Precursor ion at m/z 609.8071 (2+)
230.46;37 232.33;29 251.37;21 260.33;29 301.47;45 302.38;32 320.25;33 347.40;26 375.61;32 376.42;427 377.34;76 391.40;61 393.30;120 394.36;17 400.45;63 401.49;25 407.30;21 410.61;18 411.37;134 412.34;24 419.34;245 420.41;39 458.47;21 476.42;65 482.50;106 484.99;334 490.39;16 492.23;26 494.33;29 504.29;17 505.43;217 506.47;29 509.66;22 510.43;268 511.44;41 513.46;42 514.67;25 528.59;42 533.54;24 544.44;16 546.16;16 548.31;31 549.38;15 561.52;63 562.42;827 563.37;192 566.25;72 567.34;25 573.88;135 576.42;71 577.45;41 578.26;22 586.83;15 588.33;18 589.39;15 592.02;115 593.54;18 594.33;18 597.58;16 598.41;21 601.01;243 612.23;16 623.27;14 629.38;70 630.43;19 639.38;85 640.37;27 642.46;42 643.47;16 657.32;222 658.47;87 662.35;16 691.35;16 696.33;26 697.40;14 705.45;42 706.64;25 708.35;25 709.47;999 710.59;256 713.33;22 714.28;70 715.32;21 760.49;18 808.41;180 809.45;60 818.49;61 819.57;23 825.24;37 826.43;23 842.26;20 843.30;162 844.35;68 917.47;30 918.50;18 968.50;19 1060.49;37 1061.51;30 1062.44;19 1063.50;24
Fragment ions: y1 (376.42) | y2 (505.43) | y3 (562.42) | y4 (709.47) | y5 (808.41) | y6++ (484.99) | b3 (411.37) | b4 (510.43) | b5 (657.32) | b6 (714.28) | b7 (843.30) | b3-H2O (393.30) | b4-H2O (492.23) | b5-H2O (639.38) | b6-H2O (696.33) | p-H2O++ (601.01) | y1 isotope (377.34) | b3-H2O isotope (394.36) | b3 isotope (412.34) | y2 isotope (506.47) | b4 isotope (511.44) | y3 isotope (563.37) | b5-H2O isotope (640.37) | b5 isotope (658.47) | b6-H2O isotope (697.40) | y4 isotope (710.59) | b6 isotope (715.32) | y5 isotope (809.45) | b7 isotope (844.35)
Candidate: YSC[+57.0215]VFGEK[+229.1629], 99%
Modifications: carbamidomethylation on C3 and a TMT 6/10/11-plex tag on K8
Chemical formula: C52[13C]4H84N11[15N]O16S
Theoretical neutral mass: 1217.5954 Da
Matched intensity: 67%
Backbone bonds with an ion: 6 of 7
From protein: Embigin (Emb, P21995)
Protein positions: 143-150
Protein's organism: Mus musculus
Order not shown by the fragments: Y1-S2

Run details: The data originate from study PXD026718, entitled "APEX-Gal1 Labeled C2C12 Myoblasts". Taxonomy: Mus musculus. Sample details: strain: C2C12; material: myoblast cells; treatment: APEX-galectin-1 proximity labeling; extract: streptavidin enrichment of biotinylated proteins. Cleavage enzyme: trypsin. Tandem mass spectra were obtained on Orbitrap Fusion by means of CID fragmentation. Fragment masses are of low resolution, good to about 0.5 m/z.